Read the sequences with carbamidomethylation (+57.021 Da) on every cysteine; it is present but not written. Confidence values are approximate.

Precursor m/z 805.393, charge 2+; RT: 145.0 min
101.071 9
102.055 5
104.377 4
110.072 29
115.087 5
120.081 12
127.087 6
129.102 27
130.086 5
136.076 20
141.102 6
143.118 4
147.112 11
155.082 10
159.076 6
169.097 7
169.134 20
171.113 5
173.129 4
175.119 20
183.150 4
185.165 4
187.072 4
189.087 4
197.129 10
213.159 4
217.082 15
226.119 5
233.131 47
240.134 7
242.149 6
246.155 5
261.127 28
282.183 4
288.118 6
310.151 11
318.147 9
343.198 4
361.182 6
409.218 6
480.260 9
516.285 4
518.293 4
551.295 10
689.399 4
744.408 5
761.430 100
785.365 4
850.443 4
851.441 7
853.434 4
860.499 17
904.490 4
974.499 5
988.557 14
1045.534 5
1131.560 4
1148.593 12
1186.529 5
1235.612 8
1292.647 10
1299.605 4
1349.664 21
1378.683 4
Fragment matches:
- immonium Q, 101.071
- immonium Y, 136.076
- internal LG-CO, 143.118
- internal LG, 171.113
- y1, 175.119
- b2-CH4SO, 197.129
- a2, 233.131
- y2, 246.155
- b2, 261.127
- internal PLA, 282.183
- b3, 318.147
- y3, 409.218
- y4, 480.260
- internal PLAAY, 516.285
- y5, 551.295
- y7-NH3, 744.408
- y7, 761.430
- b8-CH4SO, 785.365
- y8, 860.499
- y9, 988.557
- y10-NH3, 1131.560
- y10, 1148.593
- y11, 1235.612
- y12, 1292.647
- y13, 1349.664
Sequence: M[+15.9949]LGGSCQVPLAAYAR, 99%
Calculated mass: 1608.7752 Da
Cleavages seen: 12 of 14
Measured neutral mass: 1608.771 Da
Order not shown by the fragments: M1-L2, P9-L10

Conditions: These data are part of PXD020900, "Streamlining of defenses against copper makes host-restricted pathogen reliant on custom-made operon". Sample origin: Bordetella bronchiseptica. Recorded for this sample: material: cells; medium: Stainer-Scholte medium. Protease: trypsin. The peptides were measured on Q Exactive.